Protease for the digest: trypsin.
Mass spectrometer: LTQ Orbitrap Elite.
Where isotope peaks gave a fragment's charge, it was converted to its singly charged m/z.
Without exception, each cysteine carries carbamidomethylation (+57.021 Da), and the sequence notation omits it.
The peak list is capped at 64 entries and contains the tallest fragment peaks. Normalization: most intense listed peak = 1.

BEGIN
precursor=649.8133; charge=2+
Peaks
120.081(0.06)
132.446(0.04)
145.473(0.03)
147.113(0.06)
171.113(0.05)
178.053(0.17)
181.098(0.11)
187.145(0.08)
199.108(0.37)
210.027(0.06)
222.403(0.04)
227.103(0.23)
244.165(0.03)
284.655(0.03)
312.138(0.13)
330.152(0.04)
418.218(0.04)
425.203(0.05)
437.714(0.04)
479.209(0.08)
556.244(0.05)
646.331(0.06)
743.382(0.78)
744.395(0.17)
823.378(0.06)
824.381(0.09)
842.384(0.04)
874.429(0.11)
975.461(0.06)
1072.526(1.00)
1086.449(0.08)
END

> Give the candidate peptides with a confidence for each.
PEPTMPPTSWR, probability 0.99

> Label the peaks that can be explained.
{"a(2)": 199.108, "b(2)": 227.103, "b(4)": 425.203, "y(7)++": 437.714, "b(5)": 556.244, "y(5)": 646.331, "y(6)": 743.382, "y(7)": 874.429, "y(8)": 975.461, "y(9)": 1072.526}